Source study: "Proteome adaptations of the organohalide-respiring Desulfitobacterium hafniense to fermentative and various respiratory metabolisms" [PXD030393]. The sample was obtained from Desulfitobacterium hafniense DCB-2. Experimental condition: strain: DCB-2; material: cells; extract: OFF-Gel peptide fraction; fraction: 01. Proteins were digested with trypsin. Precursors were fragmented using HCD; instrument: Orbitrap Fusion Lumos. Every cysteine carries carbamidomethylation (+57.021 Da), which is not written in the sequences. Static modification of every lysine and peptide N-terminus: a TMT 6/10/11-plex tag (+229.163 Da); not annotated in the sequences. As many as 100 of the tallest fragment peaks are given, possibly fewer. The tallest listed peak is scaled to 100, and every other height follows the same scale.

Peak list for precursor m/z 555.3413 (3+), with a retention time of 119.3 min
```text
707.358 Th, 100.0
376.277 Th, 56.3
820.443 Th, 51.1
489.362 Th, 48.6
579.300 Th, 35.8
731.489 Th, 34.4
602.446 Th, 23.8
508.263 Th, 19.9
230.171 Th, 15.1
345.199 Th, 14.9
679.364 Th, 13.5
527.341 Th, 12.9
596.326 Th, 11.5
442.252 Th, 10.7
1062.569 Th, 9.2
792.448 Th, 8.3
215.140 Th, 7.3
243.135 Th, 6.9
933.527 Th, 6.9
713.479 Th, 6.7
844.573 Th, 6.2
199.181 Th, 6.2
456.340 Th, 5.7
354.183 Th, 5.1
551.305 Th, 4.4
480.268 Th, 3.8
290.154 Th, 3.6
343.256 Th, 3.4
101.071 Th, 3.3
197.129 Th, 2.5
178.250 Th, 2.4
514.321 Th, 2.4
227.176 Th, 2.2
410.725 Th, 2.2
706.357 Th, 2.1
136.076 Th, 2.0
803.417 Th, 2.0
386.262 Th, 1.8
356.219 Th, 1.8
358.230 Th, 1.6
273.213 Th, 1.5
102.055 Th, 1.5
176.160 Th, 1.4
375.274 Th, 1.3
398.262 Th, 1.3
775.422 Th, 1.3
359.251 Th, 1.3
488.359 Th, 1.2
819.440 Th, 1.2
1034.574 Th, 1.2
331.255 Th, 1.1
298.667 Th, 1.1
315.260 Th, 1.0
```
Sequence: DYAQLIELIK
Est. probability: 99%
Could also be: nothing close
Mods: only the fixed ones
Error: +3.5 ppm
Explained intensity: 86%
Taxon: Desulfitobacterium hafniense
Precursor neutral mass: 1663.002 Da
Residues the ladder does not order: none
Explained peaks:
mz,ion
707.358,b4+
376.277,y1+
820.443,b5+
489.362,y2+
579.300,b3+
731.489,y4+
602.446,y3+
508.263,b2+
230.171,whole tag
345.199,b1+
679.364,a4+
1062.569,b7+
792.448,a5+
215.140,internal IE-CO
243.135,internal IE
933.527,b6+
713.479,y4-H2O+
844.573,y5+
199.181,internal LI-CO
551.305,a3+
480.268,a2+
101.071,Q immonium
227.176,internal LI
136.076,Y immonium
803.417,b5-NH3+
356.219,internal LIE
102.055,E immonium
359.251,y1-NH3+
1034.574,a7+